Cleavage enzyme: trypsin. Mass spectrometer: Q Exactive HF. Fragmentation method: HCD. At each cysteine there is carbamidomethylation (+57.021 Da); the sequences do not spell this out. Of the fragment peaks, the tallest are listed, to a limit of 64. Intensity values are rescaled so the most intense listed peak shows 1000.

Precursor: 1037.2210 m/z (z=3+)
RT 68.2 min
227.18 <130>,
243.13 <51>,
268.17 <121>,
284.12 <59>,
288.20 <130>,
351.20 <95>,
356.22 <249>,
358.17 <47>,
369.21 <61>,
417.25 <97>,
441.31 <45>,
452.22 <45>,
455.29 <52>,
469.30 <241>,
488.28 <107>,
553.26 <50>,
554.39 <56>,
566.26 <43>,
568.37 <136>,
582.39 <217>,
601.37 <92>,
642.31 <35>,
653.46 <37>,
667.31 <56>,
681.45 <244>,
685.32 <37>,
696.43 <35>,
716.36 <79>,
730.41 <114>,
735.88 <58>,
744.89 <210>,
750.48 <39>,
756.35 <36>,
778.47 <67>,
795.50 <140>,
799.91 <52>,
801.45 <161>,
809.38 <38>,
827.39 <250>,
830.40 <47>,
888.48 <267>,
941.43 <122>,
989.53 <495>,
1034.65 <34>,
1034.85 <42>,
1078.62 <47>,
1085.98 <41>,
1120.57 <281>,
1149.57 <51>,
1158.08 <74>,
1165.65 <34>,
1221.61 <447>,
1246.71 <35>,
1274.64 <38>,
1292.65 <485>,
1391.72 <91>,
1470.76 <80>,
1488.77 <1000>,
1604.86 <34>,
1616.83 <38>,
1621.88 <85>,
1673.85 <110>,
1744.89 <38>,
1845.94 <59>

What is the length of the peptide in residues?
Length: 30 residues.

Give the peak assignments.
y2 +LR	288.20
y3 +E	417.25
y4 +A	488.28
y5 +L	601.37
y6 +E	730.41
y7 +A	801.45
y8 +S	888.48
y9 +T	989.53
y10 +M	1120.57
y11 +T	1221.61
y12 +A	1292.65
y13 +V	1391.72
y14 +P	1488.77
y14++	744.89
y15 +Q	1616.83
y16 +G	1673.85
y17 +A	1744.89
y18 +T	1845.94
y23++	1158.08
b2 +LL	227.18
b3 +E	356.22
b4 +L	469.30
b5 +L	582.39
b6 +V	681.45
b7 +N	795.50
b10 +PGE	1078.62
b11 +S	1165.65
b16	1621.88
y12-H2O	1274.64
y14-H2O	1470.76
y14-H2O++	735.88
y15-H2O++	799.91
y23-NH3++	1149.57
b7-NH3	778.47
b12-H2O	1246.71
b16-NH3	1604.86
a4	441.31
a5	554.39
a6	653.46
LE internal	243.13
PVA internal	268.17
PGE internal	284.12
TAGQ internal	358.17
PVAT internal	369.21
ELLV internal	455.29

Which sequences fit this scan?
1. LLELLVNPGESVTAGQPVATMTSAELAELR (near certain, 99%)